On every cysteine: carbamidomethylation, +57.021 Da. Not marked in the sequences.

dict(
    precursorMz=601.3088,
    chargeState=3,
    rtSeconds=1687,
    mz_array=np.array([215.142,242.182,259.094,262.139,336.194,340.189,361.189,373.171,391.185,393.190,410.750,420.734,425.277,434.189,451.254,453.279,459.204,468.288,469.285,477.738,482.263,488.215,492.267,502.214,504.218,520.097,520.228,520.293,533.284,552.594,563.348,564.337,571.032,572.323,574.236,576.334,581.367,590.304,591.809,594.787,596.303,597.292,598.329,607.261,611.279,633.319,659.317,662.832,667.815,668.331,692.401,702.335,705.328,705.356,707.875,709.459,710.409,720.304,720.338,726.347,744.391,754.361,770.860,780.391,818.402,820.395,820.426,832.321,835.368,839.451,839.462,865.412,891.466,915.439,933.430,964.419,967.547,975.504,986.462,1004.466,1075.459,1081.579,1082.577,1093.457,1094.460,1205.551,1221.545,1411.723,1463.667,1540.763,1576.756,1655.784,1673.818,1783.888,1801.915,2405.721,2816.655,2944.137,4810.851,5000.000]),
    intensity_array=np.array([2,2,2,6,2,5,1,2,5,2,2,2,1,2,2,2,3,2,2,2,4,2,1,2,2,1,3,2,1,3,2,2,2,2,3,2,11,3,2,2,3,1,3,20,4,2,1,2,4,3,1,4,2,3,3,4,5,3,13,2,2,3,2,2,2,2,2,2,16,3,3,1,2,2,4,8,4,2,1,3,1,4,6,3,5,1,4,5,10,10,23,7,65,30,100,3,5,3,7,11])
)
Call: KPIEIKEEDLSEEDK, probability 0.99
Mods: none
Chemical formula: C77H128N18O31
Theoretical neutral mass: 1800.8993 Da
Mass error: +2.9 ppm
Share of listed intensity explained: 66%
Bonds covered: 14 of 14
Residues the ladder does not order: none
Ion assignments: internal EE = 259.094, y2 = 262.139, internal PIE = 340.189, y3-H2O = 373.171, y3 = 391.185, b7-H2O(2+) = 410.750, b4-NH3 = 451.254, b4 = 468.288, y4-H2O = 502.214, y4 = 520.228, b9-NH3(2+) = 533.284, b5-H2O = 563.348, b5-NH3 = 564.337, b5 = 581.367, b10(2+) = 598.329, y5 = 607.261, y10(2+) = 611.279, y11-NH3(2+) = 659.317, y11(2+) = 667.815, y6-H2O = 702.335, b6 = 709.459, internal PIEIKE = 710.409, y6 = 720.338, y7 = 835.368, y8 = 964.419, b8 = 967.547, y9-H2O = 1075.459, b9 = 1082.577, y9 = 1093.457, y10 = 1221.545, b12 = 1411.723, y12 = 1463.667, b13 = 1540.763, y13 = 1576.756, b14 = 1655.784, y14 = 1673.818, precursor = 1801.915

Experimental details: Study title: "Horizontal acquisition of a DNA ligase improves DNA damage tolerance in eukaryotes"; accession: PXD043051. The analysed material came from Adineta vaga. The sample: material: whole animal soluble protein extract. The peptides result from digestion with trypsin. Instrument: timsTOF Pro.